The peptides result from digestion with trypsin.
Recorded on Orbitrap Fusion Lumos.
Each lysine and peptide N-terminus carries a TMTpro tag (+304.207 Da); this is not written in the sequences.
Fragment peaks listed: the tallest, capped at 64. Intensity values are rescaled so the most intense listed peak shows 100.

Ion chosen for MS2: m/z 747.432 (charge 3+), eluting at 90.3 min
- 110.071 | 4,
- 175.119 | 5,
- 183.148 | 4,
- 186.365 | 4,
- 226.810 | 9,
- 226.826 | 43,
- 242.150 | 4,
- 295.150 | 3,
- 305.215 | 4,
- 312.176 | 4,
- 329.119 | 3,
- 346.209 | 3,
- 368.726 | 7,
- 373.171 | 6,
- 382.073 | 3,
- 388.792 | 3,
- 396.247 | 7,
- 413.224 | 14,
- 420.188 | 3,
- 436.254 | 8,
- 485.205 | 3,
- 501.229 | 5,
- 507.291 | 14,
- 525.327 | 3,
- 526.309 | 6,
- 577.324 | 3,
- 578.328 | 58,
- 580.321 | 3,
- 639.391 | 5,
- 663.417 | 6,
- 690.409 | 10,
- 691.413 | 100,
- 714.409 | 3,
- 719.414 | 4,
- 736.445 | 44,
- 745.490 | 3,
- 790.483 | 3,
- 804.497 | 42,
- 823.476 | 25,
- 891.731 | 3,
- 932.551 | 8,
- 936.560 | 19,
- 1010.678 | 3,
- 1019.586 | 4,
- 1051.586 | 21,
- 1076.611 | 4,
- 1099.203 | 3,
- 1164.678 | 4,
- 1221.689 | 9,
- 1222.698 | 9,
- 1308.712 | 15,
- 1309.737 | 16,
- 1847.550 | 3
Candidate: MAALIQSGLDLSPIITHR
Assignment confidence: 99%
Could also be: none close
Modifications: only the fixed ones; Formula: C93[13C]7H171N25[15N]2O28S; Theoretical neutral mass: 2239.2683 Da; Intensity explained: 74%; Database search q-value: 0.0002; Neutral mass: 2239.274 Da; Residues whose order the peaks leave open: none
Identified fragments: 110.07 (imm. H), 175.12 (y1), 242.15 (int(IQ)), 295.15 (y2-NH3), 305.22 (tag ion), 312.18 (y2), 368.73 (y6++), 373.17 (int(SGLD)), 413.22 (y3), 436.25 (b1), 507.29 (b2), 526.31 (y4), 578.33 (b3), 639.39 (y5), 663.42 (a4), 691.41 (b4), 719.41 (y6-NH3), 736.45 (y6), 804.50 (b5), 823.48 (y7), 932.55 (b6), 936.56 (y8), 1019.59 (b7), 1051.59 (y9), 1076.61 (b8), 1164.68 (y10), 1221.69 (y11), 1222.70 (y11 isotope)